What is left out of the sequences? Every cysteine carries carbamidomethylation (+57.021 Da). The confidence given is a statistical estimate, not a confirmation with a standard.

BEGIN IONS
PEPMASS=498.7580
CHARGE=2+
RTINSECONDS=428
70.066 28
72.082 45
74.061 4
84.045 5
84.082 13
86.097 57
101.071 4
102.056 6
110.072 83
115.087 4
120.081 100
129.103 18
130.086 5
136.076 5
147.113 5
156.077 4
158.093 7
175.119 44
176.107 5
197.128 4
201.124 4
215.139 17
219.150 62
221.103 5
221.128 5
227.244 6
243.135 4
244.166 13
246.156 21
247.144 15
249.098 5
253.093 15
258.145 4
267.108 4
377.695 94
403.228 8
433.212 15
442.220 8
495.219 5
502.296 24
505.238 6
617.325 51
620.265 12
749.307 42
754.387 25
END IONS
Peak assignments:
175.12 y(1)
403.23 y(3)
502.30 y(4)
617.33 y(5)
754.39 y(6)
377.70 y(6)++
442.22 y(7)++
243.14 b(2)
495.22 b(4)
158.09 y(1)-NH3
433.21 y(7)-H2O++
215.14 a(2)
249.10 internal EH-H2O
253.09 internal HD
267.11 internal EH
72.08 Imm-V
84.05 Imm-E-H2O
86.10 Imm-L/I
102.06 Imm-E
110.07 Imm-H
Best hit: LEHDVVER
ID confidence: 99%
Mods: none
Theoretical neutral mass: 995.5036 Da
Precursor mass error: -2.2 ppm
Bonds covered: 6 of 7
Source protein: Outer membrane efflux protein (MXAN_7436, Q1CVN2)
Taxon: Myxococcus xanthus
Residues whose order the peaks leave open: V6-E7

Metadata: Material from Myxococcus xanthus DK 1622 was analysed. Sample details: strain: DK1622 derivative. The proteins were cleaved with trypsin. Acquisition was done on Q Exactive.